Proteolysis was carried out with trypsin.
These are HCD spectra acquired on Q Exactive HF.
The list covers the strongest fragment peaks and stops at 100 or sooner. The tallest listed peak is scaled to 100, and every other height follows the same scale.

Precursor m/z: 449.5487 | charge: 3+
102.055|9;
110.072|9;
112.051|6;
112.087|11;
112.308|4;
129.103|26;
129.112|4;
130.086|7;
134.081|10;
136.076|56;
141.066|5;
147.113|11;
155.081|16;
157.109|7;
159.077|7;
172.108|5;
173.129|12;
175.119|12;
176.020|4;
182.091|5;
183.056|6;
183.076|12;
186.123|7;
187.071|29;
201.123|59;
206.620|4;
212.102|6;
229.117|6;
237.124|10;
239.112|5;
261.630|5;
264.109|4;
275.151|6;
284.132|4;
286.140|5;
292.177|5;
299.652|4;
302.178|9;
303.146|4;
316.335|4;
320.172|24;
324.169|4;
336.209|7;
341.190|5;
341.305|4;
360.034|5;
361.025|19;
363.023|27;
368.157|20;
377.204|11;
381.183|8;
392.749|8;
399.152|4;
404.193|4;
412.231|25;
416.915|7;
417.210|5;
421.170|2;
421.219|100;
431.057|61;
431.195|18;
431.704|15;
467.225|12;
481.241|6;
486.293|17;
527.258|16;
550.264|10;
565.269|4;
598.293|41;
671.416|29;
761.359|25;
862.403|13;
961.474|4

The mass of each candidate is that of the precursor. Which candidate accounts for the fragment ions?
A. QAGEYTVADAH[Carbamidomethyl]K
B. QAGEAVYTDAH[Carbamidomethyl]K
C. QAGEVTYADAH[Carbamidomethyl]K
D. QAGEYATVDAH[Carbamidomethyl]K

C, which is QAGEVTYADAH[Carbamidomethyl]K. Tally of matched b and y ions: 9 for A, 7 for B, 13 for C and 7 for D.

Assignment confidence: strong
Assignments: imm(E) (102.055); imm(H) (110.072); y1-H2O (129.103); y1-NH3 (130.086); imm(Y) (136.076); y1 (147.113); a2 (172.108); b2-H2O (182.091); b2-NH3 (183.076); y3(2+) (206.620); b3-H2O (239.112); internal-GEV (286.140); y5(2+) (299.652); y2-NH3 (324.169); y2 (341.190); b4-H2O (368.157); y6(2+) (381.183); y3 (412.231); internal-YADA (421.170); y7(2+) (431.704); b5-H2O (467.225); y8(2+) (481.241); y4 (527.258); y10-H2O(2+) (565.269); y5 (598.293); y6 (761.359); y7 (862.403); y8 (961.474)